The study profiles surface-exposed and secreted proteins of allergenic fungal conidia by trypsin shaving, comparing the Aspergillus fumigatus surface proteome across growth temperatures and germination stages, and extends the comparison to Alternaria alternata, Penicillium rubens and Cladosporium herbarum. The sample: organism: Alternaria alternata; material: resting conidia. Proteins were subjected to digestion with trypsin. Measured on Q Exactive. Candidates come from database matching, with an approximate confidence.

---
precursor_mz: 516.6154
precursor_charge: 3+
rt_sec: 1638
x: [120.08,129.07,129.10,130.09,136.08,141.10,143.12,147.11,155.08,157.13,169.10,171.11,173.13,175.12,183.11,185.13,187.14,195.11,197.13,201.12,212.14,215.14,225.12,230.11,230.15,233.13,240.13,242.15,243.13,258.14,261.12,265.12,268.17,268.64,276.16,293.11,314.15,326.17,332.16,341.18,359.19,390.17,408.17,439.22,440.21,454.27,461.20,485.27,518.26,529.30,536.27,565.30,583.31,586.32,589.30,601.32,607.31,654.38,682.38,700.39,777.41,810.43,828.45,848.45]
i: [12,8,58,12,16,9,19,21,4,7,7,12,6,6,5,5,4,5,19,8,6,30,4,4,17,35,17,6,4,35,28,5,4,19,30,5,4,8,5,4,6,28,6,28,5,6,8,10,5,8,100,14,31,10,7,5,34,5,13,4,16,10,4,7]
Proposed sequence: EITKEVAGLAPYEK
Assignment confidence: very high, 99%
Not ruled out: none
PTMs: none
Elemental formula: C70H114N16O23
Calculated monoisotopic mass: 1546.8243 Da
Explained intensity: 83%
Bond coverage: 10 of 13
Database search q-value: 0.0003
Neutral mass: 1546.824 Da
Identified fragments: internal AG (129.07); y1-H2O (129.10); y1-NH3 (130.09); imm(Y) (136.08); internal AP-CO (141.10); internal VA-CO (143.12); y1 (147.11); internal LA-CO (157.13); internal AP (169.10); internal VA (171.11); internal LA (185.13); internal TK-H2O (212.14); a2 (215.14); b2-H2O (225.12); internal TK (230.15); internal PY-CO (233.13); internal AGL (242.15); b2 (243.13); y2-H2O (258.14); internal PY (261.12); internal YE-CO (265.12); y4 2+ (268.64); y2 (276.16); internal YE (293.11); b3-H2O (326.17); internal APY (332.16); internal TKE-H2O (341.18); internal TKE (359.19); internal PYE (390.17); y3 (439.22); b4-H2O (454.27); internal APYE (461.20); y4-H2O (518.26); y4 (536.27); b5-H2O (583.31); y5-H2O (589.30); b5 (601.32); y5 (607.31); b6-H2O (682.38); b6 (700.39); y7 (777.41); b8-H2O (810.43); b8 (828.45); y8 (848.45)